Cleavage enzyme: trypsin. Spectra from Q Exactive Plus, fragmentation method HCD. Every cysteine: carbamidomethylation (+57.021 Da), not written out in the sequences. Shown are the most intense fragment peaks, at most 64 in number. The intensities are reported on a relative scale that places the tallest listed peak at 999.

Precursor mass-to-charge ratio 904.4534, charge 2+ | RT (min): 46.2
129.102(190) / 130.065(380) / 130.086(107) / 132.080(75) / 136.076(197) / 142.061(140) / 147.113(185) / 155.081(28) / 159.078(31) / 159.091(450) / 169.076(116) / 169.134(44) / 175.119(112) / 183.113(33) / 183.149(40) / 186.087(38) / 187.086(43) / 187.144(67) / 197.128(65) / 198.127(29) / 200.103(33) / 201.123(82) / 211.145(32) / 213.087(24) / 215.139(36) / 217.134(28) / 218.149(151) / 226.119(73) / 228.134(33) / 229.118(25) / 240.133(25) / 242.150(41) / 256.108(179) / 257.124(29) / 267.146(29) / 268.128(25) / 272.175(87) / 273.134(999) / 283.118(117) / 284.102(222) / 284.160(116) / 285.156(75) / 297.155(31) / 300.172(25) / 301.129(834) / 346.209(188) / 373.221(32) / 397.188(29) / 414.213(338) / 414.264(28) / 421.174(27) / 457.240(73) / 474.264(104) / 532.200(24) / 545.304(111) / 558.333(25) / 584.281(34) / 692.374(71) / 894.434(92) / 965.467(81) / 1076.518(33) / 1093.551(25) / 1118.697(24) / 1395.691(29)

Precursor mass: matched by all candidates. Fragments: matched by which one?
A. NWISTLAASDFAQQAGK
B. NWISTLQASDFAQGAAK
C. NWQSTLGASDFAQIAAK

Select B (NWISTLQASDFAQGAAK). Match counts for b and y ions: 3 for A, 10 for B and 3 for C.

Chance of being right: 98%
Matched peaks: y1-18 129.102, y1-17 130.086, y1 147.113, internal AS 159.078, W immonium 159.091, internal QG 186.087, internal TL-28 187.144, internal TL-18 197.128, internal QA 200.103, y2-17 201.123, internal TL 215.139, y2 218.149, internal LQ 242.150, internal AQG 257.124, internal WI-28 272.175, a2 273.134, b2-18 283.118, b2-17 284.102, internal WI 300.172, b2 301.129, y4 346.209, b3-17 397.188, b3 414.213, internal ASDF 421.174, y5-17 457.240, y5 474.264, y6 545.304, b5-18 584.281, y7 692.374, y9 894.434, y10 965.467